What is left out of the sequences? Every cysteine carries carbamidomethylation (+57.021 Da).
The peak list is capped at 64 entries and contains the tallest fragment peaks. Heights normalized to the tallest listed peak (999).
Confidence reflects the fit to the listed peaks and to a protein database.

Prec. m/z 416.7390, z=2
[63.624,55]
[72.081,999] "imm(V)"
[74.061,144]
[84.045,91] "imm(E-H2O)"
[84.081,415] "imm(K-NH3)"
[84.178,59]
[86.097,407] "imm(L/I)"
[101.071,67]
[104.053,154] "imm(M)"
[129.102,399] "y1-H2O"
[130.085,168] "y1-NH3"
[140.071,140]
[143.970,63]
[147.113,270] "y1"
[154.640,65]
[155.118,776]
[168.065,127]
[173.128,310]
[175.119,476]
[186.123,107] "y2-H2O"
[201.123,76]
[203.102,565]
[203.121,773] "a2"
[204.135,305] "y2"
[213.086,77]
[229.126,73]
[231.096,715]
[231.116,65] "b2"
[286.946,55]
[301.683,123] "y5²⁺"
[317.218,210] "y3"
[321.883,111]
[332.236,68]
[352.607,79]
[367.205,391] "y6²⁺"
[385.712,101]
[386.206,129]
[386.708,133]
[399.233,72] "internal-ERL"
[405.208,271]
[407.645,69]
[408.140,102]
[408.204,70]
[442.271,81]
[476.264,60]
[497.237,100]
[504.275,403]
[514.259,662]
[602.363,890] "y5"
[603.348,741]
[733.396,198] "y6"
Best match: VMERLGK
Conf.: confident
Monoisotopic mass: 831.4637 Da
Error: -0.3 ppm
Cleavages seen: 5 of 6
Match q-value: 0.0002
Taxon: Bacillus atrophaeus
Precursor neutral mass: 831.463 Da
Residues whose order the peaks leave open: E3-R4

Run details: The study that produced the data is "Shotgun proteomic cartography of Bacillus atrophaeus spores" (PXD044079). Sample origin: Bacillus atrophaeus ATCC 9372. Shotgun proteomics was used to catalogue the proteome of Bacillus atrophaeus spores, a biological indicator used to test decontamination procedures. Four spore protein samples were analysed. Sample conditions: strain: ATCC 9372; material: spores; extract: SDS-PAGE single band, trypsin digest. Enzyme: trypsin. Instrument for these spectra: Q Exactive HF.